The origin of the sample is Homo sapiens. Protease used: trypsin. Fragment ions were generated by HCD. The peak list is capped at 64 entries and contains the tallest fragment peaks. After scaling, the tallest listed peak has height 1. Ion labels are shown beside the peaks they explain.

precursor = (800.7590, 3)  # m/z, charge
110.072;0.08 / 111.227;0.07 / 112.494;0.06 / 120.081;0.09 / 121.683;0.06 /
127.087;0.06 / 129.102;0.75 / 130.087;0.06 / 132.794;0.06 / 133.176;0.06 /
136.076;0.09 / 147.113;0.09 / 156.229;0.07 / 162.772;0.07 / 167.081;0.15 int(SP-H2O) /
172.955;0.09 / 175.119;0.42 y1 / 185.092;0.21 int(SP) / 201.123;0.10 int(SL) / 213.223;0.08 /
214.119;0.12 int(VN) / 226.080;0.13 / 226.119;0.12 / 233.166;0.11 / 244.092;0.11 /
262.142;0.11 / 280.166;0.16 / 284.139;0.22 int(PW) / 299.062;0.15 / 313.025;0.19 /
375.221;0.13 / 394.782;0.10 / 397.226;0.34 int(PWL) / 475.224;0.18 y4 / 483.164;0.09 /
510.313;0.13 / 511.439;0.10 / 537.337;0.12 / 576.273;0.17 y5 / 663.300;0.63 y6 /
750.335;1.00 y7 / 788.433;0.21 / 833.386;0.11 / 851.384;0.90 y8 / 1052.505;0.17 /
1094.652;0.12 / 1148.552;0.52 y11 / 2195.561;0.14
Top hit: LKPWLIEVNASPSLTSSTANDR as its M+1 isotope [0.90]
Bond coverage: 7 of 21
Protein match: Polyglutamylase complex subunit TTLL1 (TTLL1, O95922)
Residues: 320-341
Measured neutral mass: 2399.255 Da (M+1 peak)
Residues the ladder does not order: L1-S11, P12-L14, A19-D21